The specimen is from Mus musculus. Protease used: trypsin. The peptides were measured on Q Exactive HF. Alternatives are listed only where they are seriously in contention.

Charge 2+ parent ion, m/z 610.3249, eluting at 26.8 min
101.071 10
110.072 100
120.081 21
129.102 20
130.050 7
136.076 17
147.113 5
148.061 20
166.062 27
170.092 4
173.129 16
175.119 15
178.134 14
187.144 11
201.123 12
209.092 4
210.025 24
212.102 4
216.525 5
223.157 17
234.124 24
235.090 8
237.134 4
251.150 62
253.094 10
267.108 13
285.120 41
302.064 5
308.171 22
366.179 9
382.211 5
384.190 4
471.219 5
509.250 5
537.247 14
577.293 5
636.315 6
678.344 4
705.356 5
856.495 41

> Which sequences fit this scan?
LHGLQTVSVHE (0.99)

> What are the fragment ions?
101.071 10 immonium Q
110.072 100 immonium H
120.081 21 ?
129.102 20 ?
130.050 7 y1-H2O
136.076 17 ?
147.113 5 ?
148.061 20 y1
166.062 27 ?
170.092 4 ?
173.129 16 int TV-CO
175.119 15 ?
178.134 14 ?
187.144 11 ?
201.123 12 int TV
209.092 4 ?
210.025 24 ?
212.102 4 ?
216.525 5 ?
223.157 17 a2
234.124 24 ?
235.090 8 ?
237.134 4 int VH
251.150 62 b2
253.094 10 ?
267.108 13 y2-H2O
285.120 41 y2
302.064 5 ?
308.171 22 b3
366.179 9 y3-H2O
382.211 5 ?
384.190 4 y3
471.219 5 y4
509.250 5 ?
537.247 14 ?
577.293 5 ?
636.315 6 ?
678.344 4 ?
705.356 5 ?
856.495 41 ?

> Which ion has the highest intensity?
Peak at m/z 110.072, assigned immonium H: the immonium ion of histidine.

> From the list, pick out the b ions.
b2 and b3.

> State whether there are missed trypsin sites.
None were missed.

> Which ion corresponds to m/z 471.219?
What appears at m/z 471.219 is y4, namely the last 4 residues (SVHE), charge 1+.